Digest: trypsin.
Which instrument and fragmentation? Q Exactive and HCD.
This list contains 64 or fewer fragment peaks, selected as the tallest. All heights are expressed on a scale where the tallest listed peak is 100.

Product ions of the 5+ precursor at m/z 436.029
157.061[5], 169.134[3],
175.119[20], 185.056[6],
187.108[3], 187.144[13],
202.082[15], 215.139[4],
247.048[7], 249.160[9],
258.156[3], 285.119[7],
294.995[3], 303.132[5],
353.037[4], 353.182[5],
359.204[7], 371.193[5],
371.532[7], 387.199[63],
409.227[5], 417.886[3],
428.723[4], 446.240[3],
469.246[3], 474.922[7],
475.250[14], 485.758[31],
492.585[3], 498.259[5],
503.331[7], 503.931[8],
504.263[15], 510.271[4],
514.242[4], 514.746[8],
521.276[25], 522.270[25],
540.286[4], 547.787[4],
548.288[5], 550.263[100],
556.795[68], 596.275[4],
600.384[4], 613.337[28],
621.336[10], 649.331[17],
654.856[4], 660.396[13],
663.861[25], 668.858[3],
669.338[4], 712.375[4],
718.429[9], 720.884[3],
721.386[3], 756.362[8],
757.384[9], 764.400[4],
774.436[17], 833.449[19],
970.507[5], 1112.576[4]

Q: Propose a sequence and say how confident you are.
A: RTEYVSNTIAAHDNTSLKR [99%]

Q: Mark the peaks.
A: 175.12 is y1, 503.33 is y4, 718.43 is y6, 833.45 is y7, 970.51 is y8, 485.76 is y8++, 521.28 is y9++, 1112.58 is y10, 556.80 is y10++, 371.53 is y10+++, 613.34 is y11++, 409.23 is y11+++, 663.86 is y12++, 720.88 is y13++, 764.40 is y14++, 258.16 is b2, 387.20 is b3, 550.26 is b4, 649.33 is b5, 547.79 is y10-H2O++, 654.86 is y12-H2O++, 712.38 is y13-NH3++, 359.20 is a3, 522.27 is a4, 621.34 is a5, 187.11 is internal VS, 187.14 is internal TI-CO, 202.08 is internal SN, 215.14 is internal TI, 285.12 is internal SNT-H2O, 303.13 is internal SNT, 548.29 is y10-H2O++ 13C, 721.39 is y13++ 13C

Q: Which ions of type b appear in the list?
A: b2, b3, b4 and b5.

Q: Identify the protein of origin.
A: RNA polymerase II-associated protein 1 (PAF1, P38351), residues 120 to 138.

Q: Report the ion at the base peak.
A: The annotation at m/z 550.263 is b4, which stands for the first 4 residues (RTEY), charge 1+.